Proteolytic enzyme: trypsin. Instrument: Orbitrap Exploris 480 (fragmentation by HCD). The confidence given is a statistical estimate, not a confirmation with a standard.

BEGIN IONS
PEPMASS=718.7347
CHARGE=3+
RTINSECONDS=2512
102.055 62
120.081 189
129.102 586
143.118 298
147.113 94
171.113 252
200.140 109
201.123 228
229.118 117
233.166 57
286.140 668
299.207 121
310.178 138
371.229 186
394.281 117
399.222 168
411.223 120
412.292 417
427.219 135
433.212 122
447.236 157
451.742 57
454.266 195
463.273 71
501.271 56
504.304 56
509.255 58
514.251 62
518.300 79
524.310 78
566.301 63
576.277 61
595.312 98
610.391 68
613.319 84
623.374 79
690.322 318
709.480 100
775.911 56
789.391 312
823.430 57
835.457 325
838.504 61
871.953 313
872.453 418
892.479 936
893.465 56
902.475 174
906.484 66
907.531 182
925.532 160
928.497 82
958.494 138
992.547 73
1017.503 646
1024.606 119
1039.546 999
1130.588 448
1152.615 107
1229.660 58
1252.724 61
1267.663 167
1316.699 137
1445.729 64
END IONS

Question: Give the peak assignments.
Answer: 1017.503 y8+, 129.102 y1-H2O+, 1130.588 y9+, 872.453 y15++ isotope, 412.292 b4+, 690.322 y5+, 871.953 y15++, 789.391 y6+, 143.118 a2+, 171.113 b2+, 201.123 internal TV, 454.266 b9-H2O++, 907.531 b9-H2O+, 902.475 y7+, 925.532 b9+, 447.236 y3+, 310.178 y2+, 1316.699 y11+, 427.219 internal PTVE, 299.207 b3+, 1024.606 b10+, 229.118 internal VE, 394.281 b4-H2O+, 200.140 internal AK, 147.113 y1+, 613.319 internal PTVESV, 928.497 y16++, 992.547 y17++, 463.273 b9++, 610.391 b6+, 1445.729 y12+, 102.055 imm(E), 514.251 internal PTVES, 576.277 y4+, 1252.724 b12+, 838.504 b8+, 509.255 y8++, 1229.660 y10+, 451.742 y7++, 823.430 y14++

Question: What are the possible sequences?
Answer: VAKLPTVESVIDLVNEHYK (near certain, 99%)
Further peaks fit a co-eluting peptide: GIDIFGPDVLTYK [z=2] - 286.140 b3+, 399.222 b4+, 411.223 y3+, 524.310 y4+, 623.374 y5+, 835.457 y7+, 892.479 y8+, 1039.546 y9+, 1267.663 y11+